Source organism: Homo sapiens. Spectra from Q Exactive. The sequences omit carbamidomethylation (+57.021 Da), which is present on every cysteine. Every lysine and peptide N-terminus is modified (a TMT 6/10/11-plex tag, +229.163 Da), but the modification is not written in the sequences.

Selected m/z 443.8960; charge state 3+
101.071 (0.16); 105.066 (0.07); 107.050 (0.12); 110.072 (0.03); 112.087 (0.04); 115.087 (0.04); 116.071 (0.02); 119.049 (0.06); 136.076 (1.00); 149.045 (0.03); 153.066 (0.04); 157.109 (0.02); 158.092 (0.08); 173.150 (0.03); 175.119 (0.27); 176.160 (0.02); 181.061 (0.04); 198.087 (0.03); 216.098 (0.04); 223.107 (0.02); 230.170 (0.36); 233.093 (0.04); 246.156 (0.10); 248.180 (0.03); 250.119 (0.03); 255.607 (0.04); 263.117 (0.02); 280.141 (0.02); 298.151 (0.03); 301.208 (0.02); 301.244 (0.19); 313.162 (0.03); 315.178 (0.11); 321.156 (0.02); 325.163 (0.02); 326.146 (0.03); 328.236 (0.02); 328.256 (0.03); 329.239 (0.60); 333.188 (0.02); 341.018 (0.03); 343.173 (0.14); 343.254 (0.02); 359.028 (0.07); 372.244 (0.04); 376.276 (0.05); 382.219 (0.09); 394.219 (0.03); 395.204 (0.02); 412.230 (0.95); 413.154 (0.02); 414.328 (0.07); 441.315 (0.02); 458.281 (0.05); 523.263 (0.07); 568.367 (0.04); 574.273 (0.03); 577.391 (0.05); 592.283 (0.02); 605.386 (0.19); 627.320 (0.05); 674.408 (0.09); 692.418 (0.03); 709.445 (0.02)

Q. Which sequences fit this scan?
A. VIYSQPS(+79.97)AR
ID confidence: 99%

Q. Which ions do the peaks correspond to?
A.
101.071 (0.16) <Q immonium>; 105.066 (0.07) <n/a>; 107.050 (0.12) <n/a>; 110.072 (0.03) <n/a>; 112.087 (0.04) <R-NH3 immonium>; 115.087 (0.04) <n/a>; 116.071 (0.02) <n/a>; 119.049 (0.06) <n/a>; 136.076 (1.00) <Y immonium>; 149.045 (0.03) <n/a>; 153.066 (0.04) <n/a>; 157.109 (0.02) <y1-H2O>; 158.092 (0.08) <y1-NH3>; 173.150 (0.03) <n/a>; 175.119 (0.27) <y1>; 176.160 (0.02) <n/a>; 181.061 (0.04) <n/a>; 198.087 (0.03) <int SQ-H2O>; 216.098 (0.04) <int SQ>; 223.107 (0.02) <n/a>; 230.170 (0.36) <whole tag>; 233.093 (0.04) <n/a>; 246.156 (0.10) <y2>; 248.180 (0.03) <n/a>; 250.119 (0.03) <n/a>; 255.607 (0.04) <y4²⁺>; 263.117 (0.02) <n/a>; 280.141 (0.02) <n/a>; 298.151 (0.03) <n/a>; 301.208 (0.02) <n/a>; 301.244 (0.19) <a1>; 313.162 (0.03) <n/a>; 315.178 (0.11) <y3-H3PO4>; 321.156 (0.02) <n/a>; 325.163 (0.02) <n/a>; 326.146 (0.03) <n/a>; 328.236 (0.02) <n/a>; 328.256 (0.03) <n/a>; 329.239 (0.60) <b1>; 333.188 (0.02) <n/a>; 341.018 (0.03) <n/a>; 343.173 (0.14) <n/a>; 343.254 (0.02) <n/a>; 359.028 (0.07) <n/a>; 372.244 (0.04) <n/a>; 376.276 (0.05) <n/a>; 382.219 (0.09) <n/a>; 394.219 (0.03) <n/a>; 395.204 (0.02) <n/a>; 412.230 (0.95) <y4-H3PO4>; 413.154 (0.02) <y3>; 414.328 (0.07) <a2>; 441.315 (0.02) <n/a>; 458.281 (0.05) <n/a>; 523.263 (0.07) <n/a>; 568.367 (0.04) <n/a>; 574.273 (0.03) <n/a>; 577.391 (0.05) <a3>; 592.283 (0.02) <n/a>; 605.386 (0.19) <b3>; 627.320 (0.05) <y6-H3PO4>; 674.408 (0.09) <b4-H2O>; 692.418 (0.03) <b4>; 709.445 (0.02) <n/a>